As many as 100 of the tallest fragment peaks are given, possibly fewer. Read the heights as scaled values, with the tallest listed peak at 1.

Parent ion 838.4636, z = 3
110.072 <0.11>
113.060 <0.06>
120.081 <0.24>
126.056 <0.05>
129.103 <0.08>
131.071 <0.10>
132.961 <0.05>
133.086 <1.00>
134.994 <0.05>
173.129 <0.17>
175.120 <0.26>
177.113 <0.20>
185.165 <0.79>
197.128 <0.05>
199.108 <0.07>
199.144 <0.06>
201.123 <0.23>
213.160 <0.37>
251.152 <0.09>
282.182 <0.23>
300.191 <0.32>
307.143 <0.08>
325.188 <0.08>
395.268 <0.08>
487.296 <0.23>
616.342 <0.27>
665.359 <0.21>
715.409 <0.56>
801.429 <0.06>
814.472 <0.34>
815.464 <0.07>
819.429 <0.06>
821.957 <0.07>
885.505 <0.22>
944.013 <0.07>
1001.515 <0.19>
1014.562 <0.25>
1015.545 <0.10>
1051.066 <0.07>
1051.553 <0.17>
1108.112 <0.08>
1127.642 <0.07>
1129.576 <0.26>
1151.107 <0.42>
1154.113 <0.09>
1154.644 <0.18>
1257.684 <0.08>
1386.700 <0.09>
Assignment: LVSLVDHLHLEKDEAVVEQIAR - high
Modified residues: none
Formula: C111H185N31O35
Theoretical neutral mass: 2512.3649 Da
Explained intensity: 63%
Cleavages seen: 15 of 21
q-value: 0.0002
From protein: Myb-binding protein 1A (Mybbp1a, Q7TPV4)
Position in protein: 454-475
Protein's organism: Mus musculus
Stretches of unproven order: L1-V2, H7-H9, D13-E14, Q19-A21
Labelled peaks:
  110.072 immonium H
  173.129 int SL-CO
  175.120 y1
  185.165 a2
  199.144 int VV
  201.123 int SL
  213.160 b2
  282.182 b3-H2O
  300.191 b3
  395.268 b4-H2O
  487.296 y4
  616.342 y5
  715.409 y6
  814.472 y7
  885.505 y8
  944.013 y16++
  1001.515 y17++
  1014.562 b9
  1051.066 y18++
  1127.642 b10
  1129.576 y10
  1151.107 y20++
  1257.684 y11
  1386.700 y12

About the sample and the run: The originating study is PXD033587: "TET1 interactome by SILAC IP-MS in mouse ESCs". The sample derives from Mus musculus. Conditions of this sample: material: embryonic stem cells; silac mix: Tet1 FLAG IP (light) vs empty vector IP (heavy). Digest: trypsin. Spectra from LTQ Orbitrap Velos, fragmentation method HCD.